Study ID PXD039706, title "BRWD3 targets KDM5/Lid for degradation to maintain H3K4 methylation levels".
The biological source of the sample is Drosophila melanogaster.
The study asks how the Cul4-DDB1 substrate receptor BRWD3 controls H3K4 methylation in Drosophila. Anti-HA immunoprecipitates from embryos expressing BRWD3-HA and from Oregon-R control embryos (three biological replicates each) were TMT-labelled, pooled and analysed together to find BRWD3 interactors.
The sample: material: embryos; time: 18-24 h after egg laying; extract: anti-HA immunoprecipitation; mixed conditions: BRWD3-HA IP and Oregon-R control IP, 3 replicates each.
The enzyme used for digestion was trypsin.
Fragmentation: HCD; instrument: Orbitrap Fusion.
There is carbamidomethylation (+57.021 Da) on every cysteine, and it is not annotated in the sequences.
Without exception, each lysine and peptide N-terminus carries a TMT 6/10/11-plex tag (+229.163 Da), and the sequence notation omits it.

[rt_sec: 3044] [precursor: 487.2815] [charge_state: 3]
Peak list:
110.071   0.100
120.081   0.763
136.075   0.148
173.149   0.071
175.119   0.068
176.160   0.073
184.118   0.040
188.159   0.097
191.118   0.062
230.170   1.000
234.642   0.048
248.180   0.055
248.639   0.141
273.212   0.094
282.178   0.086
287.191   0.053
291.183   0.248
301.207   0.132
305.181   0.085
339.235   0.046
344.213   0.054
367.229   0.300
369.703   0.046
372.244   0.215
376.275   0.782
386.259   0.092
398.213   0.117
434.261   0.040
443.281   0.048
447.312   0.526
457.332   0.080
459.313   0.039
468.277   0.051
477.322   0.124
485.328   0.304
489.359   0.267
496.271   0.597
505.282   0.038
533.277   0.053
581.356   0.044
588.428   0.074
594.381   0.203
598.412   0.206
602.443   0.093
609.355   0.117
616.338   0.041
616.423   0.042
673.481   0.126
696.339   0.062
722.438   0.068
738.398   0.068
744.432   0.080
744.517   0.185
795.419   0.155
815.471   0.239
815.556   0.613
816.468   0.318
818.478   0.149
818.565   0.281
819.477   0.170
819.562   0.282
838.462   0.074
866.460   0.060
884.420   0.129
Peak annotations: {"376.275": "y1", "447.312": "y2", "594.381": "y3", "722.438": "y5", "367.229": "b1", "184.118": "b1++", "496.271": "b2", "248.639": "b2++", "609.355": "b3", "305.181": "b3++", "738.398": "b4", "369.703": "b4++", "795.419": "b5", "398.213": "b5++", "866.460": "b6", "339.235": "a1", "468.277": "a2", "581.356": "a3", "838.462": "a6", "110.071": "H immonium", "120.081": "F immonium", "230.170": "whole tag"}
Match: HEIEGAFAK
Confidence in the match: 99%
Molecular formula: C61[13C]8H108N14[15N]2O18 | Matched intensity: 49% | Bonds covered: 8 of 8 | Precursor neutral mass: 1458.823 Da | Residues whose order the peaks leave open: none